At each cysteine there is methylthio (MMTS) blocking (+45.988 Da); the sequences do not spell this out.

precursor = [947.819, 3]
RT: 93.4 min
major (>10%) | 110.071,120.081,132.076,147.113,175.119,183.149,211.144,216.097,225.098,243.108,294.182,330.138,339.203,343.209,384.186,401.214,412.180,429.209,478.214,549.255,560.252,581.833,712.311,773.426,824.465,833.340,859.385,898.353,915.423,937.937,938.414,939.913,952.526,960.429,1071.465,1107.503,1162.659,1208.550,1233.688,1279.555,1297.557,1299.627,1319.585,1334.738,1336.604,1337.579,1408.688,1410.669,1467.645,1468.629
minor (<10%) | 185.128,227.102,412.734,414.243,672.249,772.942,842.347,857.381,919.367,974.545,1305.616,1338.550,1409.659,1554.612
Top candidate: ALSQPEDGSGEPEPLTAPLQPEALAPAR 0.90
Modifications: none | Chemical formula: C123H197N33O44 | Intensity explained: 34% | Cleavages seen: 11 of 27 | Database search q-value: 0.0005 | Taxon: Rattus norvegicus | Neutral mass: 2840.435 Da | Residues whose order the peaks leave open: A1-L2, S3-E11, P12-E13, P14-L15, P18-L19, P21-L24, P26-A27
Explained peaks: y11+ at 1162.659, y8+ at 824.465, int PLQ at 339.203, b13+ at 1297.557, b11+ at 1071.465, y11++ at 581.833, y9+ at 952.526, y13+ at 1334.738, y12+ at 1233.688, y1+ at 175.119, y3+ at 343.209, b13-H2O+ at 1279.555, y8++ at 412.734, b2+ at 185.128, y15++ at 772.942, y4+ at 414.243
Further peaks fit a co-eluting peptide: AGSNVMQTFTFYASEDK (2+), giving y1+ at 147.113, b3+ at 216.097, b5+ at 429.209, y4+ at 478.214, y5+ at 549.255, b6+ at 560.252, y6+ at 712.311, y7+ at 859.385, y8+ at 960.429, y9+ at 1107.503, y10+ at 1208.550, y11+ at 1336.604, y12+ at 1467.645

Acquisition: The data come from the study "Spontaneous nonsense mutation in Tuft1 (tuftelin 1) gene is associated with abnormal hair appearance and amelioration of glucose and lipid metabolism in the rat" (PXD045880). The sample material stems from Rattus norvegicus. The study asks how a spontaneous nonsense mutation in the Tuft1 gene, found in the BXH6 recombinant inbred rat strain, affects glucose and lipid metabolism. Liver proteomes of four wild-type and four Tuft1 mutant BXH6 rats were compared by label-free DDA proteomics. Liver powder solubilised in 1% SDS, reduced with TCEP, alkylated with MMTS, SP4 cleanup, Lys-C/trypsin digestion, C18 desalting; 50 cm C18 nanoLC, 120 min gradient, Orbitrap Exploris 480 DDA with FAIMS (-40/-60 V). Sample details: strain: BXH6 recombinant inbred; material: liver; genotype: wild type. Proteins were digested with trypsin. Mass spectrometer Orbitrap Exploris 480, fragmentation HCD.